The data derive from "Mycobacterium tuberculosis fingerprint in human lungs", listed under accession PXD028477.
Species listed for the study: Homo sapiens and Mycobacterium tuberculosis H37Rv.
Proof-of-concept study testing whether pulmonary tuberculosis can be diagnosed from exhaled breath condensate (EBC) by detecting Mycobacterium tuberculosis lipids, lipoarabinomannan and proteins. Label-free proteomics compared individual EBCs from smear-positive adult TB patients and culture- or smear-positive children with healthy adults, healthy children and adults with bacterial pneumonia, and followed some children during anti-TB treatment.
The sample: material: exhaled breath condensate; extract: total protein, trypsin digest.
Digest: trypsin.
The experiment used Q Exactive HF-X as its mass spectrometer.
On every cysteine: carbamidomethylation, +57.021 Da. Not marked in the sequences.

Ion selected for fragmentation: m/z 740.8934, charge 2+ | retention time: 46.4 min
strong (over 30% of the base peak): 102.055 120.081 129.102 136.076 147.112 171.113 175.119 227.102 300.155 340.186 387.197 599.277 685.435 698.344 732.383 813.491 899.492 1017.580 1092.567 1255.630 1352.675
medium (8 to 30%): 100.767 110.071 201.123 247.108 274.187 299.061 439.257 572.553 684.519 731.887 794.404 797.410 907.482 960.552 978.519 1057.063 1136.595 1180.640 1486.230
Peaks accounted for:
  175.119 y1
  794.404 y6
  907.482 y7
  978.519 y8
  1092.567 y9
  1255.630 y10
  1352.675 y11
  731.887 parent-H2O^2+
  732.383 parent-NH3^2+
  102.055 imm. E
  136.076 imm. Y
Rank 1: KPYNALVEYLDR
Certainty: 0.99
PTMs: none; Bond coverage: 7 of 11; Taxon: Mycobacterium tuberculosis